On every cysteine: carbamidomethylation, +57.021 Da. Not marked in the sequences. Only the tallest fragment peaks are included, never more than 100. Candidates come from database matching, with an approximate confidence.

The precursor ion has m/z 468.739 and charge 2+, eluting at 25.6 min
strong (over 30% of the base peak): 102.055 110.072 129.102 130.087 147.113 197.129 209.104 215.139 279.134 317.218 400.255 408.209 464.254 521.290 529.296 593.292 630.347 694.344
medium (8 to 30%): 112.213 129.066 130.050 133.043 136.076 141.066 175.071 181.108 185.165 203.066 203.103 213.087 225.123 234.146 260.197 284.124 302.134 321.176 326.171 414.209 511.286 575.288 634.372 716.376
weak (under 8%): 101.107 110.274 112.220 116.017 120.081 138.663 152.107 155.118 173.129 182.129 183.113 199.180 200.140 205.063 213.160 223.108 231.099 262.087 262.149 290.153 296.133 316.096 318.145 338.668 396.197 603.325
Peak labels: 215.139: a2 | 630.347: y6-CH4SO | 129.102: y1-H2O | 147.113: y1 | 694.344: y6 | 317.218: y3 | 102.055: a1 | 464.254: y4 | 400.255: y4-CH4SO | 593.292: y5 | 130.087: y1-NH3 | 529.296: y5-CH4SO | 225.123: b2-H2O | 575.288: y5-H2O | 260.197: y2 | 326.171: b3-H2O | 338.668: y6-H2O(2+) | 101.107: Imm-K | 318.145: internal M(ox)GL
Best candidate: ELTEM(ox)GLK - very high, 99%
Mods: oxidation on M5
Monoisotopic mass: 935.4634 Da
Intensity explained: 47%
Neutral mass: 935.463 Da
Likely also present: DSVIISSSK, charge 2, m/z 468.26; its peaks: 203.066: b2 | 234.146: y2 | 302.134: b3 | 321.176: y3 | 408.209: y4 | 521.290: y5

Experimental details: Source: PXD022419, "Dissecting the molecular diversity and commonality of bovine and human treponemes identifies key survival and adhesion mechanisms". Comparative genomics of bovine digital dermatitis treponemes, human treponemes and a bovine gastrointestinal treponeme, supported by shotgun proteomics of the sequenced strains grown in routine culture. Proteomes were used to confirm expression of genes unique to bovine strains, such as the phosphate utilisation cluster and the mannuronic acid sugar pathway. Experimental condition: organism: Treponema pedis; material: cell pellet. Proteins were subjected to digestion with trypsin. Instrument of acquisition: Q Exactive.